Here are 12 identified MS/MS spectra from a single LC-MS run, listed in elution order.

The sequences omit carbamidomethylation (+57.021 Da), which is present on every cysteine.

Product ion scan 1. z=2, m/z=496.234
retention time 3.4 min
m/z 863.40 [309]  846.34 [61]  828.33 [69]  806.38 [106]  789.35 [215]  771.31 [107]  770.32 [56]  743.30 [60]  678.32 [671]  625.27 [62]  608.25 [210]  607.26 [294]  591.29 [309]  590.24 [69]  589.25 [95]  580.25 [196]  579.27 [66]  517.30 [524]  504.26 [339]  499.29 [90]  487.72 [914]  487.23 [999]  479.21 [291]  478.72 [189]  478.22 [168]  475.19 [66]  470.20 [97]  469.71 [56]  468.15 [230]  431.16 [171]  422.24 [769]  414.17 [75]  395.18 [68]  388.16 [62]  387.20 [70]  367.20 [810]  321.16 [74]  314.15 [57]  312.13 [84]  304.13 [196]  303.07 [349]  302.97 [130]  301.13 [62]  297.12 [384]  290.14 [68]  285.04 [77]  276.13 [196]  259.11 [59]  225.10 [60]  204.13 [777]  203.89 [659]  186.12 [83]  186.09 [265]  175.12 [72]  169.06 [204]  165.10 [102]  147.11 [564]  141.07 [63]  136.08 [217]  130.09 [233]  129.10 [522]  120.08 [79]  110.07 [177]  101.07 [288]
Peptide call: QGQSSHYGK
How sure: high
Theoretical neutral mass: 990.4519 Da; Measured neutral mass: 990.453 Da; Order not shown by the fragments: none
Assignments: [(101.07, "a1"), (110.07, "imm. H"), (129.10, "y1-H2O"), (130.09, "y1-NH3"), (136.08, "imm. Y"), (147.11, "y1"), (169.06, "b2-NH3"), (186.09, "b2"), (186.12, "y2-H2O"), (204.13, "y2"), (225.10, "internal-SH"), (297.12, "b3-NH3"), (301.13, "internal-HY"), (304.13, "b6-H2O++"), (312.13, "internal-SSH"), (314.15, "b3"), (367.20, "y3"), (388.16, "internal-SHY"), (395.18, "y7-NH3++"), (414.17, "b8-H2O++"), (470.20, "b5-H2O"), (475.19, "internal-SSHY"), (487.23, "p-H2O++"), (487.72, "p-NH3++"), (504.26, "y4"), (591.29, "y5"), (607.26, "b6-H2O"), (608.25, "b6-NH3"), (625.27, "b6"), (678.32, "y6"), (770.32, "b7-H2O"), (771.31, "b7-NH3"), (789.35, "y7-NH3"), (806.38, "y7"), (828.33, "b8-NH3"), (863.40, "y8")]

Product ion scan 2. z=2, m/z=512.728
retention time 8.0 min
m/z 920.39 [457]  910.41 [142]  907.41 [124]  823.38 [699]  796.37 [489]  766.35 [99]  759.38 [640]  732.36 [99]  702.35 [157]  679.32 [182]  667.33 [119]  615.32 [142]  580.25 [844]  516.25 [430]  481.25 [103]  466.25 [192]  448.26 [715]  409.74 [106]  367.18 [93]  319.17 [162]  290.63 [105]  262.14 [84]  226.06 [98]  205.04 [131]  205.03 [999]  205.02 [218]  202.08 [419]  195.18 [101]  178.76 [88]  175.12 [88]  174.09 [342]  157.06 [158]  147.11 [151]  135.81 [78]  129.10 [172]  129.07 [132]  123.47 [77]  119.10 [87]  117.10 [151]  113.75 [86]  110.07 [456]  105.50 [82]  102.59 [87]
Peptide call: NSGSVNM[Oxidation]GSR
How sure: high
Theoretical neutral mass: 1023.4404 Da; Measured neutral mass: 1023.441 Da; Order not shown by the fragments: N6-M7, G8-S9
Assignments: [(174.09, "a2"), (175.12, "y1"), (202.08, "b2"), (290.63, "y5++"), (319.17, "y3"), (516.25, "y5-CH4SO"), (580.25, "y5"), (615.32, "y6-CH4SO"), (679.32, "y6"), (702.35, "y7-CH4SO"), (759.38, "y8-CH4SO"), (766.35, "y7"), (823.38, "y8"), (910.41, "y9")]

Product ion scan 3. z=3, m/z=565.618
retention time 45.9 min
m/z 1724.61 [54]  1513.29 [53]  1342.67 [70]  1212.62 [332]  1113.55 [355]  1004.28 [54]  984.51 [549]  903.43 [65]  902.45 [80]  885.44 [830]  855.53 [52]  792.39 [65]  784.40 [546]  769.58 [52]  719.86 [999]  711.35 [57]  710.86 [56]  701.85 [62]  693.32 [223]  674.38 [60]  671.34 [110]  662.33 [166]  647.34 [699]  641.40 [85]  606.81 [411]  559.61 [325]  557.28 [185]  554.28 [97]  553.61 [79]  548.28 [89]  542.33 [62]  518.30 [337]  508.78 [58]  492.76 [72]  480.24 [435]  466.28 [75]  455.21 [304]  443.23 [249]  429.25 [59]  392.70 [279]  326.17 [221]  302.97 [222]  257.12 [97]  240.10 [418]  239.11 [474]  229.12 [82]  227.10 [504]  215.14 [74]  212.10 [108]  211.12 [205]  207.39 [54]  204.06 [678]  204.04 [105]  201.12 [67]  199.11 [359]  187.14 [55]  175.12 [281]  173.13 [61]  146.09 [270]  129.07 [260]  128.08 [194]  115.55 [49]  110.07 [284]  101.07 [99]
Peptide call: QQPEVEVTHETLQ[Deamidated]R
How sure: high
Theoretical neutral mass: 1693.8271 Da; Measured neutral mass: 1693.832 Da; Order not shown by the fragments: T11-Q13
Assignments: [(101.07, "a1"), (110.07, "imm. H"), (173.13, "internal-VT-CO"), (175.12, "y1"), (187.14, "internal-TL-CO"), (199.11, "internal-PE-CO"), (201.12, "internal-VT"), (215.14, "internal-TL"), (227.10, "internal-PE"), (229.12, "internal-EV"), (239.11, "b2-H2O"), (240.10, "b2-NH3"), (257.12, "b2"), (326.17, "internal-PEV"), (392.70, "y6++"), (443.23, "y7++"), (455.21, "internal-PEVE"), (480.24, "y12+++"), (492.76, "y8++"), (518.30, "y4"), (548.28, "y9-H2O++"), (554.28, "internal-PEVEV"), (557.28, "y9++"), (559.61, "p-H2O+++"), (606.81, "y10++"), (647.34, "y5"), (662.33, "y11-H2O++"), (671.34, "y11++"), (693.32, "b6-H2O"), (710.86, "y12-H2O++"), (711.35, "y12-NH3++"), (719.86, "y12++"), (784.40, "y6"), (792.39, "b7-H2O"), (885.44, "y7"), (984.51, "y8"), (1113.55, "y9"), (1212.62, "y10")]

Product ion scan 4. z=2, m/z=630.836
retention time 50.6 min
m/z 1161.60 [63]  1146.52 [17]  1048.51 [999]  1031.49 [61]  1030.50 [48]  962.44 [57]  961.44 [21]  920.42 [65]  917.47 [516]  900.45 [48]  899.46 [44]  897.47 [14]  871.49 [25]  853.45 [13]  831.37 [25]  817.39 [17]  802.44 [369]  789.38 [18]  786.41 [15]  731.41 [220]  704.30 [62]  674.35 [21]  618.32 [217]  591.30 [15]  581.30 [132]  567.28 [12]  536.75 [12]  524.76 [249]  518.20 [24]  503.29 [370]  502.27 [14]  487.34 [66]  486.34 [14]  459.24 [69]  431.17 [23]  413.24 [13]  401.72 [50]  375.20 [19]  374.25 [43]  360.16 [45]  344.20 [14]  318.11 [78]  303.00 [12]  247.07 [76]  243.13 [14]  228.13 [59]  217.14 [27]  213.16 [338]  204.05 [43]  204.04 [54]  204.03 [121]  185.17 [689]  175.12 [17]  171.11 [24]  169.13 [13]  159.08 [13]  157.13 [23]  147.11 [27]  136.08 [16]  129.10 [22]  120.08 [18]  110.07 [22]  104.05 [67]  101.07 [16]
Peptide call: VIMDALDERAK
How sure: high
Theoretical neutral mass: 1259.6544 Da; Measured neutral mass: 1259.657 Da; Order not shown by the fragments: R9-A10
Assignments: [(104.05, "imm. M"), (129.10, "y1-H2O"), (147.11, "y1"), (185.17, "a2"), (213.16, "b2"), (247.07, "internal-MD"), (318.11, "internal-MDA"), (344.20, "b3"), (360.16, "internal-IMD"), (374.25, "y3"), (401.72, "y7++"), (503.29, "y4"), (524.76, "y9++"), (581.30, "y10++"), (618.32, "y5"), (731.41, "y6"), (802.44, "y7"), (899.46, "y8-H2O"), (900.45, "y8-NH3"), (917.47, "y8"), (1030.50, "y9-H2O"), (1031.49, "y9-NH3"), (1048.51, "y9"), (1161.60, "y10")]

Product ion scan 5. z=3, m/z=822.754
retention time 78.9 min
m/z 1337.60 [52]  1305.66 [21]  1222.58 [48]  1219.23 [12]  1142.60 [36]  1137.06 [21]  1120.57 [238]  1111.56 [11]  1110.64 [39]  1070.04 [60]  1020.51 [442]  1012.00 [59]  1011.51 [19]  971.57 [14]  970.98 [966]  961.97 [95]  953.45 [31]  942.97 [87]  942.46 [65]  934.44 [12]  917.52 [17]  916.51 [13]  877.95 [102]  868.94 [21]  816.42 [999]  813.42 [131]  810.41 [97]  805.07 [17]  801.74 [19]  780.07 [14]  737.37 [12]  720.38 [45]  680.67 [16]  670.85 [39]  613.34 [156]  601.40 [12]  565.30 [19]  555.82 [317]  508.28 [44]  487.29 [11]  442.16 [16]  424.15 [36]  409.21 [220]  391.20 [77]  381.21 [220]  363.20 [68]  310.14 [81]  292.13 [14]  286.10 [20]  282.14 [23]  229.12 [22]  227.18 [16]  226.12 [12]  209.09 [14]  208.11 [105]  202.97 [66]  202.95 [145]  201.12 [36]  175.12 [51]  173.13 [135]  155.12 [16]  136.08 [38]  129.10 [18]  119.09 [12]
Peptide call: QPTVVGEEWVDDHSRETVILR as its M+1 isotope
How sure: fairly high
Theoretical neutral mass: 2464.2347 Da; Measured neutral mass: 2465.240 Da (M+1 peak); Order not shown by the fragments: Q1-P2, S14-E16, T17-L20
Assignments: [(173.13, "internal-TV-CO"), (175.12, "y1"), (201.12, "internal-TV"), (208.11, "b2-H2O"), (209.09, "b2-NH3"), (226.12, "b2"), (227.18, "internal-IL"), (310.14, "b3-NH3"), (409.21, "b4-NH3"), (487.29, "y8++"), (508.28, "b5-NH3"), (555.82, "y9++"), (565.30, "b6-NH3"), (601.40, "y5"), (613.34, "y10++"), (670.85, "y11++"), (720.38, "y12++"), (813.42, "y13++"), (816.42, "p-H2O+++"), (868.94, "y14-H2O++"), (877.95, "y14++"), (942.46, "y15++"), (942.97, "y15++ 13C"), (961.97, "y16-H2O++"), (970.98, "y16++"), (1011.51, "y17-H2O++"), (1012.00, "y17-NH3++"), (1020.51, "y17++"), (1070.04, "y18++"), (1110.64, "y9"), (1111.56, "y19-H2O++"), (1120.57, "y19++"), (1137.06, "b20-H2O++"), (1222.58, "b11-H2O"), (1337.60, "b12-H2O")]

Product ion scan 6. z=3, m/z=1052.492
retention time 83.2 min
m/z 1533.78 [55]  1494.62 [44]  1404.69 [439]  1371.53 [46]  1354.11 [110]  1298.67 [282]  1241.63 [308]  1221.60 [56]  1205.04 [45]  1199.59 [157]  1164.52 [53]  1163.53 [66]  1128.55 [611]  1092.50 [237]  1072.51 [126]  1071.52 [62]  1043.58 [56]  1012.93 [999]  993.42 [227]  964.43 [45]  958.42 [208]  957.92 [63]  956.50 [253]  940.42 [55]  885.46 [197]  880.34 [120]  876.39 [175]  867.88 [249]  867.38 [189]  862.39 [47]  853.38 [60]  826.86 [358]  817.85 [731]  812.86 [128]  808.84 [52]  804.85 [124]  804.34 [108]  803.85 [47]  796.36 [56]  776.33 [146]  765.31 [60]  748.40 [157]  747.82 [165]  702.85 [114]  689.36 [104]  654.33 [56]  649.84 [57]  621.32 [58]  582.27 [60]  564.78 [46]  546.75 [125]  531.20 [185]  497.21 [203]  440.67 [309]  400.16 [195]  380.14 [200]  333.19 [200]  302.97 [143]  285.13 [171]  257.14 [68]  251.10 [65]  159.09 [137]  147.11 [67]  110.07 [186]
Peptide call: HFDMPHDIVASEDGTVYIGDAHTNTVWK
How sure: high
Theoretical neutral mass: 3154.4454 Da; Measured neutral mass: 3154.454 Da; Order not shown by the fragments: H1-F2, P5-H6, S11-D13, T23-V26
Assignments: [(110.07, "imm. H"), (147.11, "y1"), (159.09, "imm. W"), (257.14, "a2"), (285.13, "b2"), (333.19, "y2"), (400.16, "b3"), (440.67, "b7++"), (497.21, "b8++"), (531.20, "b4"), (546.75, "b9++"), (564.78, "y10++"), (582.27, "b10++"), (621.32, "y11++"), (702.85, "y12++"), (747.82, "b13++"), (748.40, "y6"), (765.31, "b6"), (776.33, "b14++"), (817.85, "b15-H2O++"), (826.86, "b15++"), (867.38, "b16-H2O++"), (867.88, "b16-H2O++ 13C"), (876.39, "b16++"), (880.34, "b7"), (885.46, "y7"), (956.50, "y8"), (957.92, "b17++"), (993.42, "b8"), (1071.52, "y9"), (1092.50, "b9"), (1128.55, "y10"), (1163.53, "b10"), (1241.63, "y11"), (1404.69, "y12"), (1494.62, "b13")]

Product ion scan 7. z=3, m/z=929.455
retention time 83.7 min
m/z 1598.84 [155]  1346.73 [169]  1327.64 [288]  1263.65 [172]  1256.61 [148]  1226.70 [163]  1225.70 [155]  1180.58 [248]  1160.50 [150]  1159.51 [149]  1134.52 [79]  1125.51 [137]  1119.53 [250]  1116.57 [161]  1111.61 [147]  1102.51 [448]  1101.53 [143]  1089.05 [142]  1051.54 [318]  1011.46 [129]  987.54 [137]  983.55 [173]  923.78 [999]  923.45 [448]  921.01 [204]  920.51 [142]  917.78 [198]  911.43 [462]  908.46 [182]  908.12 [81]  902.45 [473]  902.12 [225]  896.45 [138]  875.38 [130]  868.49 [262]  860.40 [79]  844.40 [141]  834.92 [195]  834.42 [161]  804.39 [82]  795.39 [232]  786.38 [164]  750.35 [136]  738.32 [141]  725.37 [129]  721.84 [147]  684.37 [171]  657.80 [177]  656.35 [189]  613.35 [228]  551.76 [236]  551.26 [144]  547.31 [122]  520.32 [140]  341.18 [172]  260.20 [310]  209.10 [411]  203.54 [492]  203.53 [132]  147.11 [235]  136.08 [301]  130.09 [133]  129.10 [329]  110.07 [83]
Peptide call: QFDHLNHLNPDKFESTDLDM[Oxidation]LIK
How sure: fairly high
Theoretical neutral mass: 2785.3381 Da; Measured neutral mass: 2785.343 Da; Order not shown by the fragments: Q1-N9, P10-K12, S15-D19, M20-L21
Assignments: [(110.07, "imm. H"), (129.10, "y1-H2O"), (130.09, "y1-NH3"), (147.11, "y1"), (260.20, "y2"), (341.18, "internal-PDK"), (520.32, "y4"), (551.26, "b9-H2O++"), (551.76, "b9-NH3++"), (657.80, "b11-NH3++"), (721.84, "b12-NH3++"), (738.32, "b6-NH3"), (834.42, "y14++"), (834.92, "y14++ 13C"), (875.38, "b7-NH3"), (908.12, "p-CH4SO+++"), (908.46, "p-CH4SO+++ 13C"), (923.45, "p-H2O+++"), (923.78, "p-NH3+++"), (987.54, "y9-CH4SO"), (1011.46, "b17-NH3++"), (1051.54, "y9"), (1101.53, "b9-H2O"), (1102.51, "b9-NH3"), (1119.53, "b9"), (1125.51, "b19-NH3++"), (1180.58, "y10"), (1263.65, "y11-CH4SO"), (1327.64, "y11")]

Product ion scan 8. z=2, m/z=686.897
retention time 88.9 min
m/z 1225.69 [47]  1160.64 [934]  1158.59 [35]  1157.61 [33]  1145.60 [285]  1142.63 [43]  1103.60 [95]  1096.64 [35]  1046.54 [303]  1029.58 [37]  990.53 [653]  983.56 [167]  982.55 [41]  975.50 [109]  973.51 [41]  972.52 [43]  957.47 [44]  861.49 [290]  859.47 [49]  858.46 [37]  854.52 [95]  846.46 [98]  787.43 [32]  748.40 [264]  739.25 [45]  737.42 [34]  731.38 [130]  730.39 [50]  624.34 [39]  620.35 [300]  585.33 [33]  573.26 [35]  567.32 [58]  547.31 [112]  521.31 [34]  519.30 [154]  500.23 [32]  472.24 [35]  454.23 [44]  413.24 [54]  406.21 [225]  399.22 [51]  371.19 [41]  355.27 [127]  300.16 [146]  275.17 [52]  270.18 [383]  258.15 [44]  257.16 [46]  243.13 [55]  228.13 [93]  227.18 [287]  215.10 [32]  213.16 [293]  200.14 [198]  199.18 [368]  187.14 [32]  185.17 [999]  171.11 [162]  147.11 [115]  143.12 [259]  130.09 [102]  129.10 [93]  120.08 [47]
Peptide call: LVGIQ[Deamidated]IQTLMQK
How sure: high
Theoretical neutral mass: 1371.7796 Da; Measured neutral mass: 1371.779 Da; Order not shown by the fragments: L1-V2
Assignments: [(129.10, "y1-H2O"), (130.09, "y1-NH3"), (143.12, "internal-GI-CO"), (147.11, "y1"), (171.11, "internal-GI"), (185.17, "a2"), (213.16, "b2"), (243.13, "internal-IQ[Deamidated]"), (257.16, "y2-H2O"), (258.15, "y2-NH3"), (270.18, "b3"), (275.17, "y2"), (300.16, "internal-GIQ[Deamidated]"), (371.19, "internal-Q[Deamidated]IQ"), (399.22, "internal-VGIQ[Deamidated]"), (406.21, "y3"), (413.24, "internal-GIQ[Deamidated]I"), (472.24, "internal-Q[Deamidated]IQT"), (519.30, "y4"), (620.35, "y5"), (730.39, "y6-H2O"), (731.38, "y6-NH3"), (748.40, "y6"), (861.49, "y7"), (972.52, "y8-H2O"), (973.51, "y8-NH3"), (990.53, "y8"), (1142.63, "y10-H2O"), (1160.64, "y10")]

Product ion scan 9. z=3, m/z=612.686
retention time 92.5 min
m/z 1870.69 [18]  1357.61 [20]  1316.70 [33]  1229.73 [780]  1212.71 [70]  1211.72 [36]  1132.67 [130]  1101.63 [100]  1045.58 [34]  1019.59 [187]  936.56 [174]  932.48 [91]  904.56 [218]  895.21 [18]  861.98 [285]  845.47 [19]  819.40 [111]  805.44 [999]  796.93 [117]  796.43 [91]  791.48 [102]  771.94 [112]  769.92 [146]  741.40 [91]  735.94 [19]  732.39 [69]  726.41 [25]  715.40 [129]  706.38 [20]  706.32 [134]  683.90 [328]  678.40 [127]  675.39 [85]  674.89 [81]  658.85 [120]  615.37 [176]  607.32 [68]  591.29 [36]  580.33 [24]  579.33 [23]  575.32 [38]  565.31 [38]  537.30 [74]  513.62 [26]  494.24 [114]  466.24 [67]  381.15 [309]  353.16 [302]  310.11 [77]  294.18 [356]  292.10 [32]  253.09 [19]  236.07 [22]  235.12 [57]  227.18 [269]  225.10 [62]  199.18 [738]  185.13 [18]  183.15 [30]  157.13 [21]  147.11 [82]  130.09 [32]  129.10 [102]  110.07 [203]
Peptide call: LLAGDHPIDLLLRDFK
How sure: high
Theoretical neutral mass: 1835.0305 Da; Measured neutral mass: 1835.036 Da; Order not shown by the fragments: G4-D5, R13-D14
Assignments: [(110.07, "imm. H"), (129.10, "y1-H2O"), (130.09, "y1-NH3"), (147.11, "y1"), (157.13, "internal-LA-CO"), (185.13, "internal-LA"), (199.18, "a2"), (225.10, "internal-DH-CO"), (227.18, "b2"), (235.12, "internal-HP"), (253.09, "internal-DH"), (294.18, "y2"), (310.11, "internal-GDH"), (381.15, "internal-AGDH"), (513.62, "y13+++"), (565.31, "y4"), (579.33, "a6"), (607.32, "b6"), (615.37, "y10++"), (674.89, "y11-H2O++"), (675.39, "y11-H2O++ 13C"), (678.40, "y5"), (683.90, "y11++"), (769.92, "y13++"), (771.94, "b14++"), (791.48, "y6"), (796.43, "y14-H2O++"), (796.93, "y14-NH3++"), (805.44, "y14++"), (845.47, "b15++"), (861.98, "y15++"), (904.56, "y7"), (932.48, "b9"), (1019.59, "y8"), (1045.58, "b10"), (1132.67, "y9"), (1211.72, "y10-H2O"), (1212.71, "y10-NH3"), (1229.73, "y10")]

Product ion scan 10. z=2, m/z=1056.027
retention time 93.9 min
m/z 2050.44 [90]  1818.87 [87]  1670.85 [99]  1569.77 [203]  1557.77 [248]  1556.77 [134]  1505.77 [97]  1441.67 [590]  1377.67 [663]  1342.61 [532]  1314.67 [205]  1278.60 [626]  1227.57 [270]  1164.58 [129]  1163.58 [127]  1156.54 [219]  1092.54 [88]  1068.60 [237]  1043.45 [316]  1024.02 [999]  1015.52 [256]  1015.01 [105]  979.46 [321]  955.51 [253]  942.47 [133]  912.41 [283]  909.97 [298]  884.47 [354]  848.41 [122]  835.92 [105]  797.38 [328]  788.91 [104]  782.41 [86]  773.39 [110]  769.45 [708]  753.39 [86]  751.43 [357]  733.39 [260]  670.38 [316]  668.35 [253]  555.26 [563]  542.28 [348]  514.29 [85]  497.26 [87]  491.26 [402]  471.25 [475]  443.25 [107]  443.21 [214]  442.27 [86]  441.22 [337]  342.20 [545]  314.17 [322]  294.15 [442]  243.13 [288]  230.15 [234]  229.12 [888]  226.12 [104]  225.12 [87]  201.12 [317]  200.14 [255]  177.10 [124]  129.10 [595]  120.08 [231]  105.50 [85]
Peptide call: VELEAKVDALMDEINFM[Oxidation]K
How sure: high
Theoretical neutral mass: 2110.0326 Da; Measured neutral mass: 2110.039 Da; Order not shown by the fragments: V1-E2, M17-K18
Assignments: [(120.08, "imm. F"), (129.10, "y1-H2O"), (200.14, "internal-AK"), (201.12, "a2"), (225.12, "internal-EL-H2O"), (229.12, "b2"), (230.15, "y2-CH4SO"), (243.13, "internal-EL"), (294.15, "y2"), (314.17, "internal-LEA"), (342.20, "b3"), (441.22, "y3"), (442.27, "internal-LEAK"), (443.21, "internal-ELEA"), (443.25, "a4"), (471.25, "b4"), (491.26, "y4-CH4SO"), (514.29, "a5"), (542.28, "b5"), (555.26, "y4"), (668.35, "y5"), (670.38, "b6"), (733.39, "y6-CH4SO"), (751.43, "b7-H2O"), (769.45, "b7"), (797.38, "y6"), (835.92, "b15++"), (848.41, "y7-CH4SO"), (884.47, "b8"), (912.41, "y7"), (955.51, "b9"), (979.46, "y8-CH4SO"), (1024.02, "p-CH4SO++"), (1043.45, "y8"), (1068.60, "b10"), (1092.54, "y9-CH4SO"), (1156.54, "y9"), (1163.58, "y10-CH4SO"), (1164.58, "y10-CH4SO 13C"), (1227.57, "y10"), (1278.60, "y11-CH4SO"), (1314.67, "b12"), (1342.61, "y11"), (1377.67, "y12-CH4SO"), (1441.67, "y12"), (1505.77, "y13-CH4SO"), (1569.77, "y13"), (1670.85, "b15")]

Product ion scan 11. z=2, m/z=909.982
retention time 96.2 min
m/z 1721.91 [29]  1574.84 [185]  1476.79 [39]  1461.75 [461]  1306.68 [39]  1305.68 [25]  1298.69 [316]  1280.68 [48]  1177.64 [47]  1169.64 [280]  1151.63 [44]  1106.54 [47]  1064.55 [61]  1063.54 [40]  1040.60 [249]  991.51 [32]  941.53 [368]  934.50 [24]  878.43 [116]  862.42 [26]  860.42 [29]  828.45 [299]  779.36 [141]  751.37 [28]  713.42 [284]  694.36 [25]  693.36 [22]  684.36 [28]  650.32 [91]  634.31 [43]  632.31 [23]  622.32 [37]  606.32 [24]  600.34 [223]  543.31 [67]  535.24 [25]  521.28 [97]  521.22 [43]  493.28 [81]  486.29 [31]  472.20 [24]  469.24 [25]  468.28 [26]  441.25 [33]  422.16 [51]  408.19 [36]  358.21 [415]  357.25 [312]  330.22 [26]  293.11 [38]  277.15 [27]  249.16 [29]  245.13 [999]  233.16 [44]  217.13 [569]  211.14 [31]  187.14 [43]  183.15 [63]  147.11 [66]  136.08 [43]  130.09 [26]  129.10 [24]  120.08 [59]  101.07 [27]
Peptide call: PFIYQ[Deamidated]EVIDLGGEPIK
How sure: high
Theoretical neutral mass: 1817.9451 Da; Measured neutral mass: 1817.949 Da; Order not shown by the fragments: P14-I15
Assignments: [(120.08, "imm. F"), (129.10, "y1-H2O"), (130.09, "y1-NH3"), (136.08, "imm. Y"), (147.11, "y1"), (183.15, "internal-PI-CO"), (211.14, "internal-PI"), (217.13, "a2"), (245.13, "b2"), (249.16, "internal-IY-CO"), (277.15, "internal-IY"), (293.11, "internal-YQ[Deamidated]"), (330.22, "a3"), (357.25, "y3"), (358.21, "b3"), (422.16, "internal-YQ[Deamidated]E"), (468.28, "y4-H2O"), (486.29, "y4"), (493.28, "a4"), (521.22, "internal-YQ[Deamidated]EV"), (521.28, "b4"), (535.24, "internal-IYQ[Deamidated]E"), (543.31, "y5"), (600.34, "y6"), (622.32, "a5"), (632.31, "b5-H2O"), (650.32, "b5"), (713.42, "y7"), (751.37, "a6"), (779.36, "b6"), (828.45, "y8"), (860.42, "b7-H2O"), (878.43, "b7"), (941.53, "y9"), (991.51, "b8"), (1040.60, "y10"), (1106.54, "b9"), (1151.63, "y11-H2O"), (1169.64, "y11"), (1280.68, "y12-H2O"), (1298.69, "y12"), (1461.75, "y13"), (1574.84, "y14"), (1721.91, "y15")]

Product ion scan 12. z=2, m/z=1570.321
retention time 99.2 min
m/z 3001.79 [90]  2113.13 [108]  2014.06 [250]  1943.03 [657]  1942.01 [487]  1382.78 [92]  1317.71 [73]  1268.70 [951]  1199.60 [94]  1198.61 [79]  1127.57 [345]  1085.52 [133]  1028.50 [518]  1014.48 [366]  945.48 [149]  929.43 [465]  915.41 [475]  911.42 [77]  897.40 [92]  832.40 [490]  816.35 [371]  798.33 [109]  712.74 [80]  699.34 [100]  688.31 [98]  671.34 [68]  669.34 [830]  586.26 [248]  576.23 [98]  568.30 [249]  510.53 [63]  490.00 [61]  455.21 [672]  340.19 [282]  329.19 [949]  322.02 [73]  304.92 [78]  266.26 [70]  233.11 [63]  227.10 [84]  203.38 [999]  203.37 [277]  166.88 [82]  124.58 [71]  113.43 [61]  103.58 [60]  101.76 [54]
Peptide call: IPELDMTEVVAPFMANIPLLLYPQDGPR
How sure: fairly high
Theoretical neutral mass: 3138.6134 Da; Measured neutral mass: 3138.627 Da; Order not shown by the fragments: I1-E3, L4-D5, T7-E8, P12-I17, P18-L20, P23-D25, G26-R28
Assignments: [(227.10, "internal-PE"), (329.19, "y3"), (340.19, "b3"), (455.21, "internal-PELD"), (568.30, "b5"), (586.26, "internal-PELDM"), (669.34, "y6"), (671.34, "a6"), (699.34, "b6"), (832.40, "y7"), (911.42, "b8-H2O"), (929.43, "b8"), (945.48, "y8"), (1028.50, "b9"), (1127.57, "b10"), (1198.61, "b11"), (1199.60, "b11 13C"), (1268.70, "y11"), (1942.01, "y17"), (1943.03, "y17 13C")]

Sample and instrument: The sample derives from Homo sapiens. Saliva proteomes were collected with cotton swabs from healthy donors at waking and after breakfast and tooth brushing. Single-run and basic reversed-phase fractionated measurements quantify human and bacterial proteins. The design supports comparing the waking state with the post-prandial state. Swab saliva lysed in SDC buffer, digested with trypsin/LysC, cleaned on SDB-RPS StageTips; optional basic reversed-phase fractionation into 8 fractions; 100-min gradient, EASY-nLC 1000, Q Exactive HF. The sample: material: saliva; clinical group: healthy. Digest: trypsin. How were the ions fragmented? By HCD.